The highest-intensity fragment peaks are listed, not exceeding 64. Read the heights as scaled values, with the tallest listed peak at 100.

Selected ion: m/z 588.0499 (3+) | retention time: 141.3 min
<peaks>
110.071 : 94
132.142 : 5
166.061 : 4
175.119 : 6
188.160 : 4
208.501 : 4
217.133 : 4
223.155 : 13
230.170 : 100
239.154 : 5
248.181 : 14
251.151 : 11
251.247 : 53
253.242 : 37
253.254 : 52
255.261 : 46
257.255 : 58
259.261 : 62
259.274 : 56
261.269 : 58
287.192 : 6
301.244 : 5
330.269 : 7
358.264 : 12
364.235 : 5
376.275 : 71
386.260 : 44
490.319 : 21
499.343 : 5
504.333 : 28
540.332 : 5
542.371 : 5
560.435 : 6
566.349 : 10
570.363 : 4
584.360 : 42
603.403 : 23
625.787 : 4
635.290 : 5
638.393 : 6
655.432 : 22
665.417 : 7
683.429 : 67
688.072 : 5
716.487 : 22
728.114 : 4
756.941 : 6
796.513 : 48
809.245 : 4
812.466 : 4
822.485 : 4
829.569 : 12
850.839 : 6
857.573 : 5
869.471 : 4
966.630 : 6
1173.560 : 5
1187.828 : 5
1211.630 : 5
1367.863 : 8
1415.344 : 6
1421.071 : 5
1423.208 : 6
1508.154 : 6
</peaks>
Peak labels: 376.275 is y1; 504.333 is y2; 603.403 is y3; 716.487 is y4; 829.569 is y5; 966.630 is y6; 287.192 is b1; 386.260 is b2; 584.360 is b4; 683.429 is b5; 796.513 is b6; 566.349 is b4-H2O; 665.417 is b5-H2O; 358.264 is a2; 655.432 is a5; 364.235 is IHL internal; 110.071 is immonium H; 230.170 is whole tag
Possible peptides:
1. [TMT6plex]-GVPTVIHLLVQK[TMT6plex] (prob. 99%)
PTMs: a TMT 6/10/11-plex tag on the N-terminus and a TMT 6/10/11-plex tag on K12
Elemental formula: C77[13C]8H146N18[15N]2O19
Precursor mass error: -0.2 ppm

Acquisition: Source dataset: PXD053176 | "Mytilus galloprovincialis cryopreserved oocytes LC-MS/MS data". The sample under study is from Mytilus galloprovincialis. Sample conditions: material: oocytes; multiplexed conditions: seawater control, DMSO 1.5 M, ethylene glycol 1.5 M, each cryoprotectant with flash freezing or monitored slow freezing; fraction: 8. Proteins were proteolysed with trypsin. Data were collected on LTQ Orbitrap Elite.